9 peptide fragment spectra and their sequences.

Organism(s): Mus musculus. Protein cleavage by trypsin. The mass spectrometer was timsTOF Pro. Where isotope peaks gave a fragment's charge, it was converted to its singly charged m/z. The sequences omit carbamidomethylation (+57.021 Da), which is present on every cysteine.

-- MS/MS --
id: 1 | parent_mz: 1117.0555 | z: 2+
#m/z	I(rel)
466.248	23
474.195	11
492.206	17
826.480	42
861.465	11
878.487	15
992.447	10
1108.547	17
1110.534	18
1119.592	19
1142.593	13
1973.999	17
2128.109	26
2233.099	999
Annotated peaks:
m/z 2233.099: precursor
m/z 466.248: y(4)
m/z 492.206: b(5)
m/z 1108.547: precursor-17^2+
m/z 878.487: y(8)
m/z 1142.593: y(10)
m/z 861.465: y(8)-17
m/z 474.195: b(5)-18
m/z 992.447: b(10)
Interpretation: PYSGSPANFAVYTALVEPHGR, probability 0.90
Error: +0.0 ppm
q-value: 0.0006
Organism: Mus musculus
Residues whose order the peaks leave open: P1-S5, P6-A10, Y12-T13, A14-E17, P18-R21

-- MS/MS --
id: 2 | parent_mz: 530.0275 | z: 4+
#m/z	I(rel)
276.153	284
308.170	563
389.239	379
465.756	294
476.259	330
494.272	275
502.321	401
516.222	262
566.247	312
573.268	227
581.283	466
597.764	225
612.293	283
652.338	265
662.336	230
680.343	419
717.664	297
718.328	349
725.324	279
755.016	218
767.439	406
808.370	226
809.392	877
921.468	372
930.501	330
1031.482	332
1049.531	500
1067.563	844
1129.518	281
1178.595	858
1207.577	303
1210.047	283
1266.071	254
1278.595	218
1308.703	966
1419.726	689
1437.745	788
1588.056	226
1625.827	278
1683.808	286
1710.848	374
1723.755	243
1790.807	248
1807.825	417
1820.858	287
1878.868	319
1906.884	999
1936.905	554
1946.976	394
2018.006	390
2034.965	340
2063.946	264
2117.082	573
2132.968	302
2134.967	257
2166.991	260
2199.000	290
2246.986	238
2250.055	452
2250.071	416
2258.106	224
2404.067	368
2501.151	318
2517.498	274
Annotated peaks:
m/z 1308.703: y(10)
m/z 809.392: b(7)
m/z 1178.595: y(9)-17
m/z 1067.563: y(8)
m/z 1437.745: y(11)
m/z 1419.726: y(11)-18
m/z 2117.082: precursor
m/z 308.170: b(3)
m/z 680.343: b(6)
m/z 767.439: y(6)
m/z 502.321: y(4)
m/z 1946.976: y(15)
m/z 2018.006: y(16)
m/z 389.239: y(3)
m/z 1710.848: y(13)
m/z 921.468: b(15)^2+
m/z 476.259: b(5)-18
m/z 930.501: y(7)
m/z 566.247: int(QHYH)
m/z 465.756: y(7)^2+
m/z 276.153: y(2)
m/z 494.272: b(5)
m/z 662.336: b(6)-18
Interpretation: VAHVSWELQHYHQLLEK, probability 0.99
Error: -2.1 ppm
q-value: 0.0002
Organism: Mus musculus
Residues whose order the peaks leave open: L8-Q9, H12-Q13, E16-K17

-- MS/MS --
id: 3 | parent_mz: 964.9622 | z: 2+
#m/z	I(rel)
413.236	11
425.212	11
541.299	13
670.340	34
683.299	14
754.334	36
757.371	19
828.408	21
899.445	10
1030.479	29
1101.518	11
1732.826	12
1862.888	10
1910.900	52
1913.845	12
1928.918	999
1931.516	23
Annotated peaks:
m/z 1928.918: precursor
m/z 754.334: y(6)
m/z 670.340: b(6)
m/z 1030.479: y(8)
m/z 828.408: b(8)
m/z 757.371: b(7)
m/z 683.299: y(5)
m/z 541.299: b(5)
m/z 1101.518: y(9)
m/z 425.212: y(3)
m/z 413.236: b(4)
m/z 899.445: b(9)
Interpretation: PTLTQESAAYIAEEYSR, probability 0.99
Error: -3.4 ppm
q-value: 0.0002
Organism: Mus musculus
Residues whose order the peaks leave open: P1-T4, Y10-I11, Y15-R17

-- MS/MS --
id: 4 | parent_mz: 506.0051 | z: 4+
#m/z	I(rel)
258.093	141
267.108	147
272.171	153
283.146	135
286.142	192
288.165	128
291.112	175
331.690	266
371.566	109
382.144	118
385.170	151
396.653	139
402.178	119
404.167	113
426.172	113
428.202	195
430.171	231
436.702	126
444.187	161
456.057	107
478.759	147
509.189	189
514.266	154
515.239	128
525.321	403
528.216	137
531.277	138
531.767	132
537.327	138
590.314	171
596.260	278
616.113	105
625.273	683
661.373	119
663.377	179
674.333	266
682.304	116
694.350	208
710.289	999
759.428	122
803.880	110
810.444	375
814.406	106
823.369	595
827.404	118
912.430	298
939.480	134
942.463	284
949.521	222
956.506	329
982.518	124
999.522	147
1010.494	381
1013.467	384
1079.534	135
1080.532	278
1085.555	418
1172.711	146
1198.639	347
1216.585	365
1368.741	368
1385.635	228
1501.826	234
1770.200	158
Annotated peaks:
m/z 710.289: b(7)
m/z 823.369: b(8)
m/z 1085.555: y(8)
m/z 525.321: y(4)
m/z 1368.741: y(11)
m/z 1198.639: y(9)
m/z 956.506: y(7)
m/z 942.463: y(16)^2+
m/z 331.690: y(5)^2+
m/z 430.171: b(3)
m/z 267.108: b(2)
m/z 478.759: y(7)^2+
m/z 531.277: y(14)^3+
m/z 939.480: y(7)-17
m/z 402.178: a(3)
Interpretation: HEYGS(-h2o)PGILEFFHHQLK, probability 0.85
Error: -2.1 ppm
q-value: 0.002
Residues whose order the peaks leave open: G4-P6, H14-K17

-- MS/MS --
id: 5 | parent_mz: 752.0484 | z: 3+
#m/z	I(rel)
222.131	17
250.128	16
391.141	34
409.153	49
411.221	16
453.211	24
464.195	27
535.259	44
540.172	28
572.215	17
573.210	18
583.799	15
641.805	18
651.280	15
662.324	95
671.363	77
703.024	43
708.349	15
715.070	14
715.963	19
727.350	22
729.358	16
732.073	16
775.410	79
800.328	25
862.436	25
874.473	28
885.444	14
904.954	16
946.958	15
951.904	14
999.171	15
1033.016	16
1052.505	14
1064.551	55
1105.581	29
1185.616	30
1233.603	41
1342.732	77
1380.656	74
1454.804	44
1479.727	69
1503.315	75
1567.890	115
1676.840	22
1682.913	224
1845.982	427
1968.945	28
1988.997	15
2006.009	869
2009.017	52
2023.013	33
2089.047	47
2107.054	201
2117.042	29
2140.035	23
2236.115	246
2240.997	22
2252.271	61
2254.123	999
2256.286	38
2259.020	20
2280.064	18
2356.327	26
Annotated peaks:
m/z 2254.123: precursor
m/z 2006.009: y(16)
m/z 1845.982: y(15)
m/z 1682.913: y(14)
m/z 2107.054: y(17)
m/z 1567.890: y(13)
m/z 662.324: y(5)
m/z 775.410: y(6)
m/z 671.363: y(11)^2+
m/z 1380.656: b(11)
m/z 1479.727: b(12)
m/z 409.153: b(3)
m/z 2089.047: y(17)-18
m/z 1454.804: y(12)
m/z 535.259: b(8)^2+
m/z 703.024: y(17)^3+
m/z 391.141: b(3)-18
m/z 1185.616: y(10)
m/z 540.172: int(TCYD)
m/z 874.473: y(7)
m/z 800.328: b(6)
m/z 572.215: b(4)
m/z 411.221: int(PDVV)
m/z 1988.997: y(16)-17
Interpretation: FTCYDLLRPDVVLETAWR, probability 0.99
Error: -0.8 ppm
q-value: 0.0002
Residues whose order the peaks leave open: P9-V11, E14-R18

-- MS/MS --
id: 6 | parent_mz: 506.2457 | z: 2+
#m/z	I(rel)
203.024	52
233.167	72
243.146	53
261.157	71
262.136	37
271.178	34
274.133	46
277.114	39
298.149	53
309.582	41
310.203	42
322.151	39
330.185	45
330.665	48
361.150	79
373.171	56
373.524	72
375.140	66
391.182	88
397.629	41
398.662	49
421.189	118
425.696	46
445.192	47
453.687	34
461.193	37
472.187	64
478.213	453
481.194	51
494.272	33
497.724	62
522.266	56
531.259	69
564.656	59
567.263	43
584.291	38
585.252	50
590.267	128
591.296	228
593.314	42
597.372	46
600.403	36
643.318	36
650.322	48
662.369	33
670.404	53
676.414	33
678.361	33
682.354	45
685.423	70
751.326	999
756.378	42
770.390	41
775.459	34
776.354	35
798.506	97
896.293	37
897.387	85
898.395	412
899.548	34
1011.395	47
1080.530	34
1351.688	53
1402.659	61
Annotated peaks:
m/z 751.326: y(6)
m/z 478.213: y(4)
m/z 898.395: y(7)
m/z 591.296: y(5)
m/z 421.189: b(3)
m/z 391.182: y(3)
m/z 361.150: int(CLS)
m/z 233.167: a(2)
m/z 261.157: b(2)
m/z 497.724: precursor-17^2+
m/z 373.171: y(3)-18
m/z 243.146: b(2)-18
m/z 445.192: int(LSED)
m/z 262.136: y(2)
Interpretation: LFCLSEDK, probability 0.99
Error: +2.5 ppm
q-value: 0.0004
Organism: Mus musculus
Residues whose order the peaks leave open: D7-K8

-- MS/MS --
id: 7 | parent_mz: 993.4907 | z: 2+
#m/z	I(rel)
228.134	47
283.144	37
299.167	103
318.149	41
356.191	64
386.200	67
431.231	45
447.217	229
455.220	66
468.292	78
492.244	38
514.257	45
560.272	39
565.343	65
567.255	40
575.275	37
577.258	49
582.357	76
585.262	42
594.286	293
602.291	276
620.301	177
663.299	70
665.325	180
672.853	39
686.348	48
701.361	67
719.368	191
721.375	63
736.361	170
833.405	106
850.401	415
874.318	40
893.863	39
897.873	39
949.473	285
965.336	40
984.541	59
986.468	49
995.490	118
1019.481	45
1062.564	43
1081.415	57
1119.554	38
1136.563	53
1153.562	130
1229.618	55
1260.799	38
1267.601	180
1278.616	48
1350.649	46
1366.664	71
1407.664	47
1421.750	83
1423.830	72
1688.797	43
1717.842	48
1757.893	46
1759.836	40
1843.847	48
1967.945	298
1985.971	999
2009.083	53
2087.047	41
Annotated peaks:
m/z 1985.971: precursor
m/z 850.401: y(8)
m/z 594.286: y(5)
m/z 949.473: y(9)
m/z 602.291: b(6)-18
m/z 447.217: y(4)
m/z 719.368: b(7)
m/z 665.325: y(6)
m/z 1267.601: y(12)
m/z 620.301: b(6)
m/z 736.361: y(7)
m/z 1153.562: y(11)
m/z 833.405: b(8)
m/z 299.167: b(3)
m/z 1366.664: y(13)
m/z 386.200: b(4)
m/z 701.361: b(7)-18
m/z 455.220: b(5)-18
m/z 356.191: int(VNAA)
m/z 1136.563: b(11)
m/z 577.258: y(5)-17
m/z 228.134: b(2)
m/z 1019.481: b(10)-18
m/z 1119.554: b(11)-17
Interpretation: NLASSFVNGFVNAAFGQDK, probability 0.99
Error: +1.3 ppm
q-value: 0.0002
Organism: Mus musculus
Residues whose order the peaks leave open: N1-L2, S5-F6, G9-F10, G16-K19

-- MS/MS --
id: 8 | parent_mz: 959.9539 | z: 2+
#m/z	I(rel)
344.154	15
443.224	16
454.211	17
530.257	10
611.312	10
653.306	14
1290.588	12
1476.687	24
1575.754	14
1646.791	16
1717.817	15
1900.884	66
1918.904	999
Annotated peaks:
m/z 1918.904: precursor
m/z 1476.687: y(13)
m/z 454.211: y(3)
m/z 443.224: b(5)
m/z 1646.791: y(15)
m/z 344.154: b(4)
m/z 1717.817: y(16)
m/z 653.306: y(5)
m/z 1575.754: y(14)
m/z 1290.588: y(11)
m/z 530.257: b(6)
m/z 611.312: b(7)-18
Interpretation: SNAAVSVNDHSALAQFCK, probability 0.90
Error: -3.7 ppm
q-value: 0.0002
Organism: Mus musculus
Residues whose order the peaks leave open: S1-N2, N8-L13, A14-Q15, F16-K18

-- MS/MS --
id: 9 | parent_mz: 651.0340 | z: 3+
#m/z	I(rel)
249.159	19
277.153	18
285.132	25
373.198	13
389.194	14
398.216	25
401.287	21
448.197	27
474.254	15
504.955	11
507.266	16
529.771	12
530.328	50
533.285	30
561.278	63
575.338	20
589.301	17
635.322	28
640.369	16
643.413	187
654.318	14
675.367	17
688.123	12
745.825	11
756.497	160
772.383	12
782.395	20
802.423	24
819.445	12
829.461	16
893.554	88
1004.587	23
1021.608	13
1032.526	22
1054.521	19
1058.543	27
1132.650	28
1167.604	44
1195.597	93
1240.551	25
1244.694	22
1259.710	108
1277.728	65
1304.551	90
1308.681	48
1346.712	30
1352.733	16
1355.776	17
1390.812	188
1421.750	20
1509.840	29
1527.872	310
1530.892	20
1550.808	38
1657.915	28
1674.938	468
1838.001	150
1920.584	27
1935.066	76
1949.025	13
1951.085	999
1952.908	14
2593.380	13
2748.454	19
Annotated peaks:
m/z 1951.085: precursor
m/z 1674.938: y(13)
m/z 1527.872: y(12)
m/z 1390.812: y(11)
m/z 643.413: y(5)
m/z 756.497: y(6)
m/z 1838.001: y(14)
m/z 1259.710: y(10)-18
m/z 1195.597: b(9)
m/z 893.554: y(7)
m/z 1277.728: y(10)
m/z 561.278: b(4)
m/z 530.328: y(4)
m/z 1308.681: b(10)
m/z 1167.604: a(9)
m/z 1550.808: b(12)
m/z 533.285: a(4)
m/z 1657.915: y(13)-17
m/z 1132.650: y(9)-17
m/z 1058.543: b(8)
m/z 448.197: int(YFH)
m/z 398.216: int(FHL)
m/z 285.132: int(FH)
m/z 802.423: b(6)
m/z 1004.587: y(8)-17
m/z 401.287: y(3)
m/z 575.338: y(9)^2+
m/z 249.159: a(2)
m/z 277.153: b(2)
m/z 589.301: b(9)-18^2+
m/z 829.461: y(13)-17^2+
m/z 507.266: int(HLQQ)
m/z 1021.608: y(8)
m/z 529.771: b(8)^2+
Interpretation: LYFHLQQQHLIELIR, probability 0.99
Error: -1.9 ppm
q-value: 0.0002
Organism: Mus musculus
Residues whose order the peaks leave open: L13-R15